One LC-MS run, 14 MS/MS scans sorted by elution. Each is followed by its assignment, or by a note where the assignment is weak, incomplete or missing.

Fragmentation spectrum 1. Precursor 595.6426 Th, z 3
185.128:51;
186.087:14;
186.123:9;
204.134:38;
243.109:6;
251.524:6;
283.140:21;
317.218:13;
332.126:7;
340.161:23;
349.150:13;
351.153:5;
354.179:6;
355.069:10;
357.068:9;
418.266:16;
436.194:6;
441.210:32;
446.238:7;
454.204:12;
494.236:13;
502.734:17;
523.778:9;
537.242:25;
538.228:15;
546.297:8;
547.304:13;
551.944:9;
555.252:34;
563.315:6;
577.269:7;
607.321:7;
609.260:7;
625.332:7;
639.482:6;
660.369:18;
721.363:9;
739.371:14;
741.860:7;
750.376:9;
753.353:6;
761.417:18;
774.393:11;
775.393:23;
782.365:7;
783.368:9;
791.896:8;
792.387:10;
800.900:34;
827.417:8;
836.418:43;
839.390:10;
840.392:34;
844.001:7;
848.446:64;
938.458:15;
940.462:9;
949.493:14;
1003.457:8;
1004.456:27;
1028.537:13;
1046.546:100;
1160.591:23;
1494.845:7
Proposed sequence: LATGD(-18.01)GKNPTSTNQTLGK
Certainty: favoured, 80%
Precursor neutral mass: 1783.906 Da
Peak labels: 185.128 -> b2; 186.123 -> y2-H2O; 204.134 -> y2; 243.109 -> internal NQ; 283.140 -> internal D(-18.01)GK; 317.218 -> y3; 340.161 -> internal GD(-18.01)GK; 418.266 -> y4; 523.778 -> y10++; 607.321 -> b7-H2O; 625.332 -> b7; 660.369 -> y6; 721.363 -> b8-H2O; 739.371 -> b8; 741.860 -> y15-NH3++; 750.376 -> y15++; 761.417 -> y7; 791.896 -> y16-H2O++; 792.387 -> y16-NH3++; 800.900 -> y16++; 827.417 -> y17-H2O++; 836.418 -> b9; 848.446 -> y8; 949.493 -> y9; 1028.537 -> y10-H2O; 1046.546 -> y10; 1160.591 -> y11

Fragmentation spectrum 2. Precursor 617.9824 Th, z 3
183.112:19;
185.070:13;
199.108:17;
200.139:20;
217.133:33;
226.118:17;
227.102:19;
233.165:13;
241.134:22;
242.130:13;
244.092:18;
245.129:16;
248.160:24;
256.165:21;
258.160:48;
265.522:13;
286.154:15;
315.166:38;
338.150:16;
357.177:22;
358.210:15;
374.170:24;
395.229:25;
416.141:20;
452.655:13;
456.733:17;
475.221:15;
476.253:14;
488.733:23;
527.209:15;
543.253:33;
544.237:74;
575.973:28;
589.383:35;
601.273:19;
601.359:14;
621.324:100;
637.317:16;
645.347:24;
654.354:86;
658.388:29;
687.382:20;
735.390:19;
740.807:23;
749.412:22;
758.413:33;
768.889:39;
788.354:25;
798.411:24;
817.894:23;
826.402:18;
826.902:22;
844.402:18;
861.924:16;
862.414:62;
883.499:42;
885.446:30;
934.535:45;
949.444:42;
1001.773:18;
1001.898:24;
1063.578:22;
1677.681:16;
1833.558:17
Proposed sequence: KAN(+0.98)GGDPFEGKKPEFTK via the M+1 peak
Certainty: probable, 90%
Calculated monoisotopic mass: 1849.9210 Da
Precursor neutral mass: 1850.925 Da (M+1 peak)
Order not fixed by the main ion series: G4-D6, P7-F8, G10-K11, P13-E14, T16-K17
Peak labels: 183.112 -> b2-NH3; 199.108 -> internal PE-CO; 200.139 -> b2; 217.133 -> internal PF-CO; 227.102 -> internal PE; 244.092 -> internal AN(+0.98)G; 245.129 -> internal PF; 248.160 -> y2; 315.166 -> b3; 374.170 -> internal PFE; 395.229 -> y3; 475.221 -> internal PEFT; 527.209 -> b6-NH3; 543.253 -> b11-NH3++; 544.237 -> b6; 621.324 -> y5; 645.347 -> y11-H2O++; 654.354 -> y11++; 687.382 -> internal PFEGKK; 749.412 -> y6; 768.889 -> y14++; 788.354 -> b8; 817.894 -> y15-NH3++; 826.402 -> y15++; 826.902 -> y15++ iso1; 844.402 -> b16-NH3++; 861.924 -> y16++; 934.535 -> y8; 1063.578 -> y9

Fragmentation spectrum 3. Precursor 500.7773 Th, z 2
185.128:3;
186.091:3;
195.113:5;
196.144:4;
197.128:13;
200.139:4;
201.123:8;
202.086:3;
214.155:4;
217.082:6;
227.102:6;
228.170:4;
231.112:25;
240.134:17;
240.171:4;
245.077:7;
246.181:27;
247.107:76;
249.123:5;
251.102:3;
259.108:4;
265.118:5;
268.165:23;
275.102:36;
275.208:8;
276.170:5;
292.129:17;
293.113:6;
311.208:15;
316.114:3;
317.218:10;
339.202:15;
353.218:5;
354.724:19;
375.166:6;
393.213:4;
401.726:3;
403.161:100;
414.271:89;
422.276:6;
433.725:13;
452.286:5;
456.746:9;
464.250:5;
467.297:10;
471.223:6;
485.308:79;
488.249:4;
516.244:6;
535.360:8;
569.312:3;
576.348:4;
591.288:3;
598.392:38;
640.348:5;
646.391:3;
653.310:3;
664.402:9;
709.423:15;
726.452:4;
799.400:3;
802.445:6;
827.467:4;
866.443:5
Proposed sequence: (-18.01)-EYQIAPAVK
Certainty: favoured, 75%
Precursor neutral mass: 999.540 Da
Peak labels: 185.128 -> internal IA; 228.170 -> y2-H2O; 240.134 -> internal APA; 246.181 -> y2; 247.107 -> a2; 268.165 -> internal PAV; 275.102 -> b2; 292.129 -> internal YQ; 317.218 -> y3; 339.202 -> internal APAV; 353.218 -> internal IAPA; 375.166 -> a3; 403.161 -> b3; 414.271 -> y4; 485.308 -> y5; 488.249 -> a4; 516.244 -> b4; 598.392 -> y6; 709.423 -> y7-NH3; 726.452 -> y7

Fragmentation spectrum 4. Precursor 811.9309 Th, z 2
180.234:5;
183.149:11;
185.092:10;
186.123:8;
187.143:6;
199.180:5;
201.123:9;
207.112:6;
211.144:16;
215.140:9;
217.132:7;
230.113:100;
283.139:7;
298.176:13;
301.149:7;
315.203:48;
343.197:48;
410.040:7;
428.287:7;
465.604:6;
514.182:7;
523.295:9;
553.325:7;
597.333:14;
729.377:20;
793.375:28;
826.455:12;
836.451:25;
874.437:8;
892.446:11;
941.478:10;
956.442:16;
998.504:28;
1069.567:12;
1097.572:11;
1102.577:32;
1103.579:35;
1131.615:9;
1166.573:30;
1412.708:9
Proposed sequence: TGAIIPIYPTTEAM(+15.99)K via the M+1 peak
Certainty: probable, 90%
Calculated monoisotopic mass: 1620.8433 Da
Precursor neutral mass: 1621.847 Da (M+1 peak)
Order not fixed by the main ion series: T1-A3, P6-I7, P9-K15
Peak labels: 230.113 -> b3; 315.203 -> a4; 343.197 -> b4; 729.377 -> y7-CH4SO; 793.375 -> y7; 892.446 -> y8-CH4SO; 956.442 -> y8; 1102.577 -> y10-CH4SO; 1103.579 -> y10-CH4SO iso1; 1166.573 -> y10

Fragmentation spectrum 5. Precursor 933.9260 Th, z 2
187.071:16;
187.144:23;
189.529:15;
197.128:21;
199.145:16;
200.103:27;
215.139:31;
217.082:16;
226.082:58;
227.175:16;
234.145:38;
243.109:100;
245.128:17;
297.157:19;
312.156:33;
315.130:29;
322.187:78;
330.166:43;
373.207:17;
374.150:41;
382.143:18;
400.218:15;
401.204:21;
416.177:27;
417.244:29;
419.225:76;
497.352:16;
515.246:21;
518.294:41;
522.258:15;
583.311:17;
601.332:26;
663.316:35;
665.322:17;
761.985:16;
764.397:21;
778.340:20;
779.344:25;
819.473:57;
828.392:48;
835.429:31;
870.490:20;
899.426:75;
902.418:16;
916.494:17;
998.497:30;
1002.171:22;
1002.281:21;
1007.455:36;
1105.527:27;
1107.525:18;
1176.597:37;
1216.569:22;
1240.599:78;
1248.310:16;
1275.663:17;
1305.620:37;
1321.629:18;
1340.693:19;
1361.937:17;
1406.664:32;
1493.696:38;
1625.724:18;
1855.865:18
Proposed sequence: NQMSTAQ(+0.98)VLDDMDLER
Certainty: favoured, 65%
Other contenders: NQMSTAQVLDDMDLER via the M+1 peak - outside chance, 10%
Either deamidation, or the instrument picked a heavier isotope.
Precursor neutral mass: 1865.837 Da
Peak labels for the first candidate: 226.082 -> b2-NH3; 243.109 -> b2; 374.150 -> b3; 400.218 -> y3-NH3; 401.204 -> internal TAQ(+0.98)V; 417.244 -> y3; 515.246 -> y4-NH3; 663.316 -> y5; 778.340 -> y6; 1105.527 -> y9; 1216.569 -> y10-H2O; 1305.620 -> y11; 1406.664 -> y12; 1493.696 -> y13

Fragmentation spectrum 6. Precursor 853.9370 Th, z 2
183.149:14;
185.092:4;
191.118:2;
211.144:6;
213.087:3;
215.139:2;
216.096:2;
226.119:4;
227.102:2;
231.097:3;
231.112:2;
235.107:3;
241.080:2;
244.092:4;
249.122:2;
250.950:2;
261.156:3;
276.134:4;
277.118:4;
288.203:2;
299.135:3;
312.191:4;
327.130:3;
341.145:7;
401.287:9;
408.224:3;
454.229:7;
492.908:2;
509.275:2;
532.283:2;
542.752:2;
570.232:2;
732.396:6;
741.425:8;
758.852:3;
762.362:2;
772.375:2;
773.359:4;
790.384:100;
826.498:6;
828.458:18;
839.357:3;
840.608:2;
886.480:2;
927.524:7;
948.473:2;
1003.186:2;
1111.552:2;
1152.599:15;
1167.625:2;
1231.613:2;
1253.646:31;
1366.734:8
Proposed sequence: AGDPLTD(-18.01)GAVSPQDILR
Certainty: probable, 85%
Calculated monoisotopic mass: 1705.8635 Da
Precursor neutral mass: 1705.859 Da
Order not fixed by the main ion series: A1-D3, D7-A9, P12-D14, L16-R17
Peak labels: 216.096 -> a3; 244.092 -> b3; 288.203 -> y2; 312.191 -> internal PLT; 327.130 -> internal TD(-18.01)GA; 341.145 -> b4; 401.287 -> y3; 454.229 -> b5; 732.396 -> y14++; 741.425 -> y6; 828.458 -> y7; 927.524 -> y8; 1152.599 -> y11; 1253.646 -> y12; 1366.734 -> y13

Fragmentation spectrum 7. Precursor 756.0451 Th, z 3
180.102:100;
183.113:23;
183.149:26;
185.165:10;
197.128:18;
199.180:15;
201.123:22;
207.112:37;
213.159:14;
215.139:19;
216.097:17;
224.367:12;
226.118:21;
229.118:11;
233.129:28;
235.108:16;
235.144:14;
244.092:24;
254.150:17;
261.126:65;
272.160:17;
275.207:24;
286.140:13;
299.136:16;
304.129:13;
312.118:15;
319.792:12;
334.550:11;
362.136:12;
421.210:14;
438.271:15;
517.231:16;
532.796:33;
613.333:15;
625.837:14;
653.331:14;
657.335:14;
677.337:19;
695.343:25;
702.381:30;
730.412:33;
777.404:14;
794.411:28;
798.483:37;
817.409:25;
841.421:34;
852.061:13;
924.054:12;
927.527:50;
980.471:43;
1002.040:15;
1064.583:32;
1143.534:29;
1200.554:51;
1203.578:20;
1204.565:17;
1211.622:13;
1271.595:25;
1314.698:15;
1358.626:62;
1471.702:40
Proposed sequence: IM(+15.99)LGTYVLSAGYYDTYYKK via the M+1 peak
Certainty: secure, 99%
Calculated monoisotopic mass: 2264.1075 Da
Precursor neutral mass: 2265.113 Da (M+1 peak)
Order not fixed by the main ion series: I1-M2, L3-Y6, T15-Y16
Peak labels: 197.128 -> b2-CH4SO; 216.097 -> internal SAG; 233.129 -> a2; 254.150 -> internal LGT-H2O; 261.126 -> b2; 272.160 -> internal LGT; 275.207 -> y2; 421.210 -> internal GTYV; 438.271 -> y3; 677.337 -> b6-H2O; 695.343 -> b6; 702.381 -> y5; 730.412 -> b7-CH4SO; 794.411 -> b7; 817.409 -> y6; 980.471 -> y7; 1143.534 -> y8; 1200.554 -> y9; 1271.595 -> y10; 1358.626 -> y11; 1471.702 -> y12

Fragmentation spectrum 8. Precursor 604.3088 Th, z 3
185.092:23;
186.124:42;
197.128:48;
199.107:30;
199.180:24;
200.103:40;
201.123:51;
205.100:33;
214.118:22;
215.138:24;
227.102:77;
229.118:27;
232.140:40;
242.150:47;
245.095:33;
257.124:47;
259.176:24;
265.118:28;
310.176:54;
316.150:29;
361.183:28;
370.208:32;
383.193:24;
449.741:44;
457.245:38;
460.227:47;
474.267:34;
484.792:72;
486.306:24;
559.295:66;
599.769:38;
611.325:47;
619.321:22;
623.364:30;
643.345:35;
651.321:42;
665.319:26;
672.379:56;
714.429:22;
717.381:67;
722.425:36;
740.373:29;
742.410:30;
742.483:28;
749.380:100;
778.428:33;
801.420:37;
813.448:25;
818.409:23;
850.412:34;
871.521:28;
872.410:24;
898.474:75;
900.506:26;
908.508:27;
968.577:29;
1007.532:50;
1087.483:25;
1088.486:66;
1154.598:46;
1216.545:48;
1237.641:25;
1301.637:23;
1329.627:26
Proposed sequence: IGAQLIQSEMEHLEGR
Certainty: probable, 90%
Calculated monoisotopic mass: 1809.9043 Da
Precursor neutral mass: 1809.905 Da
Specificity: one end was not made by the enzyme
Order not fixed by the main ion series: I1-A3, L5-Q7, S8-M10, G15-R16
Peak labels: 232.140 -> y2; 242.150 -> b3; 361.183 -> y3; 370.208 -> b4; 457.245 -> y4-NH3; 474.267 -> y4; 611.325 -> y5; 740.373 -> y6; 1087.483 -> y9

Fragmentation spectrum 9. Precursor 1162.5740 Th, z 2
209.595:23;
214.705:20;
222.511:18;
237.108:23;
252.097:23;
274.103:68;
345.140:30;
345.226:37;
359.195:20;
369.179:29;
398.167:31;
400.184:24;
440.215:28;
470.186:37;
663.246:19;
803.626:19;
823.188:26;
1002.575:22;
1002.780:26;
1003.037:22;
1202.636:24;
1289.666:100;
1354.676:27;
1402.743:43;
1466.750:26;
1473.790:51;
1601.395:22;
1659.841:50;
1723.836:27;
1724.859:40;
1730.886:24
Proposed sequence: TGDIAAAGEAISSTTEM(+15.99)TAAIVAR via the M+1 peak
Certainty: uncertain, 60%
Precursor neutral mass: 2323.133 Da (M+1 peak)
Peak labels: 274.103 -> b3; 345.226 -> y3; 359.195 -> internal AISS; 369.179 -> b4-H2O; 440.215 -> b5-H2O; 1202.636 -> y12-CH4SO; 1289.666 -> y13-CH4SO; 1466.750 -> y14; 1473.790 -> y15-CH4SO; 1723.836 -> y17; 1730.886 -> y18-CH4SO

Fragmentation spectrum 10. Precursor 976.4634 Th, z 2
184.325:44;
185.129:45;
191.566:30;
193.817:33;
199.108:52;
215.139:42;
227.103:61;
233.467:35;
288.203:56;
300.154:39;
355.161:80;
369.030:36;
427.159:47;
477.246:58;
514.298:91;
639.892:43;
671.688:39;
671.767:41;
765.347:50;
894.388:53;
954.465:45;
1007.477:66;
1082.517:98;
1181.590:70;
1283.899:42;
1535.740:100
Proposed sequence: GMLNPEQVEEFYPELR via the M+1 peak
Certainty: uncertain, 55%
Other contenders: GMLN(+0.98)PEQVEEFYPELR - outside chance, 25%
Either deamidation, or the instrument picked a heavier isotope.
Precursor neutral mass: 1950.912 Da (M+1 peak)
Peak labels for the first candidate: 288.203 -> y2; 355.161 -> internal PEQ; 514.298 -> y4; 1082.517 -> y8; 1181.590 -> y9; 1535.740 -> y12

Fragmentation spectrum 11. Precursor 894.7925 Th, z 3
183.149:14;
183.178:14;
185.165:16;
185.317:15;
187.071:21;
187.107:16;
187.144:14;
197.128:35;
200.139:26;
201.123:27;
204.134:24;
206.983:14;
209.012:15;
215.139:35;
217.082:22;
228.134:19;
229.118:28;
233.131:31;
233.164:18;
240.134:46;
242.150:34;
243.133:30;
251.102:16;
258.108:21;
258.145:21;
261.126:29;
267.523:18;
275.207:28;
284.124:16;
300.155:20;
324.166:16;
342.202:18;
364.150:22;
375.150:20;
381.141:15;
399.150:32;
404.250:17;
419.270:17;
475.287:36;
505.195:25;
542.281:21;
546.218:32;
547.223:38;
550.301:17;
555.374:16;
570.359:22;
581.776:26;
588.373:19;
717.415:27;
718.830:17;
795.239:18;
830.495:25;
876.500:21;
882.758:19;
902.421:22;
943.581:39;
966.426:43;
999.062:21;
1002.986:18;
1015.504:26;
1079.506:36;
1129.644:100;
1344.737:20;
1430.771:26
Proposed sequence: M(+15.99)LDEKGEFLTASDVGELLEIAEKK via the M+1 peak
Certainty: secure, 99%
Calculated monoisotopic mass: 2680.3517 Da
Precursor neutral mass: 2681.356 Da (M+1 peak)
Order not fixed by the main ion series: M1-L2, D3-E4, K5-F8, T10-A11, S12-V14, G15-E16
Peak labels: 197.128 -> b2-CH4SO; 233.131 -> a2; 261.126 -> b2; 275.207 -> y2; 300.155 -> internal GEL; 375.150 -> internal TASD; 404.250 -> y3; 475.287 -> y4; 505.195 -> b4; 570.359 -> y5-H2O; 581.776 -> b10-H2O++; 588.373 -> y5; 717.415 -> y6; 830.495 -> y7; 902.421 -> b8-CH4SO; 943.581 -> y8; 966.426 -> b8; 1015.504 -> b9-CH4SO; 1079.506 -> b9; 1129.644 -> y10; 1430.771 -> y13

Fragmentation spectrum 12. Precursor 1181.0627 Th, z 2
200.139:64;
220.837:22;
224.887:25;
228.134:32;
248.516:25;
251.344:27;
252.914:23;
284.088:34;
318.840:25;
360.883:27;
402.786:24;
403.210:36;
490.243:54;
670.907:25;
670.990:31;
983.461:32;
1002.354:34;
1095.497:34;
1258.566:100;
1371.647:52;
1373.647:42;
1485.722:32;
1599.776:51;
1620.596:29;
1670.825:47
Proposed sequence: NIGQDYANLIYNGTWFSPMR via the M+1 peak
Certainty: probable, 85%
Calculated monoisotopic mass: 2359.1056 Da
Precursor neutral mass: 2360.111 Da (M+1 peak)
Order not fixed by the main ion series: N1-I2, G3-L9, N12-F16, P18-R20
Peak labels: 200.139 -> a2; 228.134 -> b2; 403.210 -> y3; 490.243 -> y4; 1095.497 -> y9; 1258.566 -> y10; 1371.647 -> y11

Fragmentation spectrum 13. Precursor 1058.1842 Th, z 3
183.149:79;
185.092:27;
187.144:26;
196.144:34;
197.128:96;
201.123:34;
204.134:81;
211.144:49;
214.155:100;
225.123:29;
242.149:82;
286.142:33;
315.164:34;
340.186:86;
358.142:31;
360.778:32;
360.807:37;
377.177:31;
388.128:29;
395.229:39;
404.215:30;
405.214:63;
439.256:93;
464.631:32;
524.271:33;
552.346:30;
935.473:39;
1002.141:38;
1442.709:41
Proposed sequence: QLYPSPLEVIEGPLM(+15.99)N(+0.98)GMNHVGDLFAEGK
Certainty: uncertain, 40%
Other contenders: QLYPSPLEVIEGPLM(+15.99)NGMN(+0.98)HVGDLFAEGK - outside chance, 5%; QLYPSPLEVIEGPLM(+15.99)NGMNHVGDLFAEGK via the M+1 peak - outside chance, 5%
Either deamidation, or the instrument picked a heavier isotope.
Precursor neutral mass: 3171.531 Da
Peak labels for the first candidate: 204.134 -> y2; 214.155 -> a2; 225.123 -> b2-NH3; 242.149 -> b2; 286.142 -> internal GDL; 315.164 -> y3-H2O; 340.186 -> internal PLE; 395.229 -> internal PSPL; 404.215 -> y4; 405.214 -> b3; 439.256 -> internal PLEV; 524.271 -> internal PSPLE; 935.473 -> y9

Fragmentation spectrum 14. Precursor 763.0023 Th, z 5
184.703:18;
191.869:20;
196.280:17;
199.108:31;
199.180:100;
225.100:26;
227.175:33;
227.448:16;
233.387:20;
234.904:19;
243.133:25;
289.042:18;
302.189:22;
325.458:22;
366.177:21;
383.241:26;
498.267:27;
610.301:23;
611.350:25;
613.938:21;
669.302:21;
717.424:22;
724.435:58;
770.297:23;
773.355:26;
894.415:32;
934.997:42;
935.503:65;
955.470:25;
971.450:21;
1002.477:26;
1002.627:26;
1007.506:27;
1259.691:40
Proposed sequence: ILTMDLHAPQIQGFFDIPFDHLYSSVVLIDHVK via the M+2 peak
Certainty: uncertain, 60%
Precursor neutral mass: 3809.975 Da (M+2 peak)
Peak labels: 199.180 -> a2; 227.175 -> b2; 366.177 -> internal DLH; 383.241 -> y3; 498.267 -> y4; 610.301 -> internal PFDHL; 611.350 -> y5; 724.435 -> y6; 773.355 -> internal PFDHLY; 934.997 -> y16++; 935.503 -> y16++ iso1; 1259.691 -> y11

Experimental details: The sample under study is from Chlorobaculum tepidum TLS. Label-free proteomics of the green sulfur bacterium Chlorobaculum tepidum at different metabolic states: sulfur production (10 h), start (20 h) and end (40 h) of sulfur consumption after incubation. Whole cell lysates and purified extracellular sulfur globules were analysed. Conditions of this sample: material: whole cell lysate; time: 20 hours post incubation. Digested with trypsin. Fragment ions were generated by HCD.